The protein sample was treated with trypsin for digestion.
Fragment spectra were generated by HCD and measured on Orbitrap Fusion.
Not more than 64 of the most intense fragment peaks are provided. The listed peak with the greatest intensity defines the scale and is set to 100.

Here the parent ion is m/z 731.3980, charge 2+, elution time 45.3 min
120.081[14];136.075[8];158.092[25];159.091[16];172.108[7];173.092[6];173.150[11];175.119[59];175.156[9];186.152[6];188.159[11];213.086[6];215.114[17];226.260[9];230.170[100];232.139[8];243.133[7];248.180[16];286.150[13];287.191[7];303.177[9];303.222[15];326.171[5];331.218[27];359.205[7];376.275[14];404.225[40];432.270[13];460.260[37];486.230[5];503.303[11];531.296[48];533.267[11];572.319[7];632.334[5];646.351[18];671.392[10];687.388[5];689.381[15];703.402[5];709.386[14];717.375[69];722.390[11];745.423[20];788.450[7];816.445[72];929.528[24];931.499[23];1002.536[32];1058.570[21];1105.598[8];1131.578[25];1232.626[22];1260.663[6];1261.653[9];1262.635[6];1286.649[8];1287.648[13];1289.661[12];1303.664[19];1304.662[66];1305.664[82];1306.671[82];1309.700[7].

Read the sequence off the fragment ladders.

Neutral mass 1460.781 Da (precursor m/z 731.3980, 2+).

y-ion ladder, read starting at the C-terminus, from H2O plus a proton (19.018):
y1 175.119: +156.101 = R
y2 232.139: +57.020 = G
y3 303.177: +71.038 = A
y4 404.225: +101.048 = T
y5 533.267: +129.042 = E
y6 646.351: +113.084 = L/I
y7 745.423: +99.072 = V
y8 931.499: +186.076 = W
y9 1002.536: +71.037 = A
y10 1131.578: +129.042 = E
Last y ion to MH+: 330.21 = T with the terminal +229.16

b series, reading in from the N-terminus, initial value a proton (1.007):
b1 331.218: +330.211 = T with the terminal +229.16
b2 460.260: +129.042 = E
b3 531.296: +71.036 = A
b4 717.375: +186.079 = W
b5 816.445: +99.070 = V
b6 929.528: +113.083 = L/I
b7 1058.570: +129.042 = E

Match: [TMT6plex]-TEAWVLETAGR, calculated mass 1460.783 Da. Caveat: nothing in these steps tells L from I.

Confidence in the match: high, 99%
Matched peaks: 158.092: y1-NH3 | 159.091: W immonium | 173.092: int. TA | 175.119: y1 | 215.114: y2-NH3 | 230.170: intact tag | 232.139: y2 | 243.133: int. LE | 286.150: y3-NH3 | 303.177: y3 | 303.222: a1 | 331.218: b1 | 404.225: y4 | 432.270: a2 | 460.260: b2 | 503.303: a3 | 531.296: b3 | 533.267: y5 | 646.351: y6 | 689.381: a4 | 717.375: b4 | 722.390: parent-H2O(2+) | 745.423: y7 | 788.450: a5 | 816.445: b5 | 929.528: b6 | 931.499: y8 | 1002.536: y9 | 1058.570: b7 | 1131.578: y10